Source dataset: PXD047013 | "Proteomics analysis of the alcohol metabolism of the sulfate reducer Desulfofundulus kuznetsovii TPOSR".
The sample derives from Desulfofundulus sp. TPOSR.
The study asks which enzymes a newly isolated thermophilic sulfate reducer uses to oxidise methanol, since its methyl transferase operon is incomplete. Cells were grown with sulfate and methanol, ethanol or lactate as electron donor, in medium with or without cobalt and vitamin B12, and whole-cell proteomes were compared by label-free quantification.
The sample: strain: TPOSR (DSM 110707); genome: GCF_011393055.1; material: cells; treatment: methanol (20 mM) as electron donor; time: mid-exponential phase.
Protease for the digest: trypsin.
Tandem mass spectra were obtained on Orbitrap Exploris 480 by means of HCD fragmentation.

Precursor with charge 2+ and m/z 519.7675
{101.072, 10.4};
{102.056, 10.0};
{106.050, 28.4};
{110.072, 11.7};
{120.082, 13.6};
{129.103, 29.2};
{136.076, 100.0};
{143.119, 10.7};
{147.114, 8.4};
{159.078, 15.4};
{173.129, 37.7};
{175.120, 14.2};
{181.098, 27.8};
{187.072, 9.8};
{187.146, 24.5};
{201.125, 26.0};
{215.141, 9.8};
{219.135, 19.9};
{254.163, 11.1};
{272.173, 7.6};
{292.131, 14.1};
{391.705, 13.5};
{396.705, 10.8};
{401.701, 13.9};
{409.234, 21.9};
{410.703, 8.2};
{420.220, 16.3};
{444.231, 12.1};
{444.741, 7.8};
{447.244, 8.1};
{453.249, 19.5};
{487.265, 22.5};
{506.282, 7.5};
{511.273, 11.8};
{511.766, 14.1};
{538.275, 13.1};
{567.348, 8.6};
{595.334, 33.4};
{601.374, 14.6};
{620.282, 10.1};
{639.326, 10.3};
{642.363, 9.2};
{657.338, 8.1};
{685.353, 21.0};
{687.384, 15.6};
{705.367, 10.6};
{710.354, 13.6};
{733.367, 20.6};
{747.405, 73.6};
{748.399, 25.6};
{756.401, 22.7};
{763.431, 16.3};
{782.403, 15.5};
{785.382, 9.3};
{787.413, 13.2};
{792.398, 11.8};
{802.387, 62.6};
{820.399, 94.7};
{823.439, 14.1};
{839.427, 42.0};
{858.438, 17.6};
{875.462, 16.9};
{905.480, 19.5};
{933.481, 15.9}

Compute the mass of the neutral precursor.
The calculation (m/z − 1.00728) × 2 returns 1037.520 Da.

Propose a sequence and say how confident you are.
YQGRDLSLS
Confidence: 99%

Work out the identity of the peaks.
immonium Y = 136.076, b7 = 820.399, y7 = 747.405, b7-18 = 802.387, y1 = 106.050, y2-18 = 201.125, b6 = 733.367, y2 = 219.135, y8-17 = 858.438, y8 = 875.462, b8 = 933.481, b2 = 292.131, b7-18^2 = 401.701, a6 = 705.367, immonium Q = 101.072, b5 = 620.282, b7^2 = 410.703

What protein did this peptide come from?
Dihydroxy-acid dehydratase (ilvD, A0A1M6E5L9, Desulfofundulus thermosubterraneus), residues 150 to 158.